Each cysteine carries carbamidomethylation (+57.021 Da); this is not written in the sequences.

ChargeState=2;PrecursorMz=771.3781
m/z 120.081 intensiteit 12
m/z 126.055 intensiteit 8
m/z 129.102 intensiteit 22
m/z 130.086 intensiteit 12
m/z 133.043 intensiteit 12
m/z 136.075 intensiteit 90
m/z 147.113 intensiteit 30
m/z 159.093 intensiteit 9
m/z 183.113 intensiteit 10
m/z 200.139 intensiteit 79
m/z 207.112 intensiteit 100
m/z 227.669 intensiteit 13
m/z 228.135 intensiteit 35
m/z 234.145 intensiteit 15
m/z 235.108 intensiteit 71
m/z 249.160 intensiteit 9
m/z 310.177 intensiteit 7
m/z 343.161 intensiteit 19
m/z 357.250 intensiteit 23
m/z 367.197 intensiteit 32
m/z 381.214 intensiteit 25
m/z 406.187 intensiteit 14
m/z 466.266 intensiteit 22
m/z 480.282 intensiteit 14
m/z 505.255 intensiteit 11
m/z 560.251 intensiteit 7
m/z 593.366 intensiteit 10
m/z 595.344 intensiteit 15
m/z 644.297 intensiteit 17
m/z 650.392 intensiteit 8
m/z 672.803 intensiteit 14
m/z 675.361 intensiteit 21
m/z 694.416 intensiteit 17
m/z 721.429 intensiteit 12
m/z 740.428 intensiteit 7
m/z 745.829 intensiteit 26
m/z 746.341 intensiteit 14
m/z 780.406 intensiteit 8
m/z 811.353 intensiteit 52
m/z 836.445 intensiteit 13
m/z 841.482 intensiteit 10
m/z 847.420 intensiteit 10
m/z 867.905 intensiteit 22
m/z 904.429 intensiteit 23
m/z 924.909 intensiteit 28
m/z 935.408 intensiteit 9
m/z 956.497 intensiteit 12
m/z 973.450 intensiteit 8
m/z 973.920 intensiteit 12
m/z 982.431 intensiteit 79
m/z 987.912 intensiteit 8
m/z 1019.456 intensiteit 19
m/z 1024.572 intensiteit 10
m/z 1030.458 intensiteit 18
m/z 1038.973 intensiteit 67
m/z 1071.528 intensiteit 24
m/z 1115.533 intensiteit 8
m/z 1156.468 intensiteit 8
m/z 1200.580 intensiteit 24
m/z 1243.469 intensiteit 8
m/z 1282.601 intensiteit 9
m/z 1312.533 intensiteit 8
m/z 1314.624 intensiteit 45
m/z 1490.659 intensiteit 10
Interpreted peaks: y1 +K 147.113; y2 +S 234.145; y3 +F 381.214; y4 +V 480.282; y5 +L 593.366; y6 +F 740.428; y7 +T 841.482; y9 +DD 1071.528; y10 +E 1200.580; y11 +N 1314.624; b2 +NL 228.135; y1-H2O 129.102; y1-NH3 130.086; a2 200.139; imm F 120.081
Top hit: NLNEDDTFLVFSK
How sure: secure, 99%
PTMs: none | Formula: C69H104N16O24 | Monoisotopic mass: 1540.7409 Da | Error: +0.5 ppm | Share of listed intensity explained: 26% | Backbone bonds with an ion: 10 of 12 | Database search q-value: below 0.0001 | Protein match: Neurolysin, mitochondrial (NLN, Q9BYT8) | Protein positions: 205-217 | Taxon: Homo sapiens | Residues the ladder does not order: N1-L2

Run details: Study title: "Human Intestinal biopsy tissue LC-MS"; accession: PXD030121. The origin of the sample is Homo sapiens. The sample: material: colon biopsy tissue; clinical group: severe ulcerative colitis; treatment: none (no infliximab history). Protease for the digest: trypsin. Mass spectrometer: Orbitrap Exploris 480. Fragmentation method: HCD.